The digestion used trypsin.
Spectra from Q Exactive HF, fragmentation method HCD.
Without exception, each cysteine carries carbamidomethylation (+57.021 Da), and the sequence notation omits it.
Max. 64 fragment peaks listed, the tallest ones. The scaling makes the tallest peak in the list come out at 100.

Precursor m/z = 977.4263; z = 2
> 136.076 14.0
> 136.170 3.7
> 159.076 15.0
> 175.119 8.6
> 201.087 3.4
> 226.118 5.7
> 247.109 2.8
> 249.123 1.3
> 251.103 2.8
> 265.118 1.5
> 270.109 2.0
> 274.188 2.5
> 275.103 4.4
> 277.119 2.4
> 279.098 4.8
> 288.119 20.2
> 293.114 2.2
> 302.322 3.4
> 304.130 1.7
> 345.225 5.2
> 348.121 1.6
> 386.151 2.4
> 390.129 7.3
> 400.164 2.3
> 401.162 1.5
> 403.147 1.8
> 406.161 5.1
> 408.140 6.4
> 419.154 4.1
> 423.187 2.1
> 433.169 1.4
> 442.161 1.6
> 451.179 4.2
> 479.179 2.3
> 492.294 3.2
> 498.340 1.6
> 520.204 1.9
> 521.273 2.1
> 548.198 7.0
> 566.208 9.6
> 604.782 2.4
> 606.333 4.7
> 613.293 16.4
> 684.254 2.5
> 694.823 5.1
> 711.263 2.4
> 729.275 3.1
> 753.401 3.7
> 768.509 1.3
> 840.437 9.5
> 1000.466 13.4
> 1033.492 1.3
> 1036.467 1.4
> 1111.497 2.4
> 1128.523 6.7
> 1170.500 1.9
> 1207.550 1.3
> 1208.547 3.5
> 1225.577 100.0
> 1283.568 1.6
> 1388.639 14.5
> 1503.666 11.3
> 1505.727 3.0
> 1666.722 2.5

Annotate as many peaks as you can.
m/z 175.119: y1
m/z 274.188: y2
m/z 345.225: y3
m/z 492.294: y4
m/z 606.333: y5
m/z 753.401: y6
m/z 840.437: y7
m/z 1000.466: y8
m/z 1128.523: y9
m/z 1225.577: y10
m/z 613.293: y10²⁺
m/z 1388.639: y11
m/z 694.823: y11²⁺
m/z 1503.666: y12
m/z 1666.722: y13
m/z 159.076: b2
m/z 288.119: b3
m/z 451.179: b4
m/z 566.208: b5
m/z 729.275: b6
m/z 1111.497: y9-NH3
m/z 1208.547: y10-NH3
m/z 604.782: y10-NH3²⁺
m/z 270.109: b3-H2O
m/z 433.169: b4-H2O
m/z 548.198: b5-H2O
m/z 711.263: b6-H2O
m/z 423.187: a4
m/z 201.087: internal AE
m/z 226.118: internal PQ
m/z 251.103: internal YD-CO
m/z 265.118: internal EY-CO
m/z 275.103: internal EY-H2O
m/z 279.098: internal YD
m/z 293.114: internal EY
m/z 386.151: internal PQC
m/z 390.129: internal EYD-H2O
m/z 408.140: internal EYD
m/z 442.161: internal YDY
m/z 479.179: internal AEYD
m/z 136.076: imm(Y)

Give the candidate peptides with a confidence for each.
SAEYDYPQCSFNFAVR
Chance of being right: 0.99
Other contenders: none found

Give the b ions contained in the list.
b2, b3, b4, b5 and b6.

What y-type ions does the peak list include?
y1, y2, y3, y4, y5, y6, y7, y8, y9, y10, y11, y12 and y13.

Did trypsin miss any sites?
None present.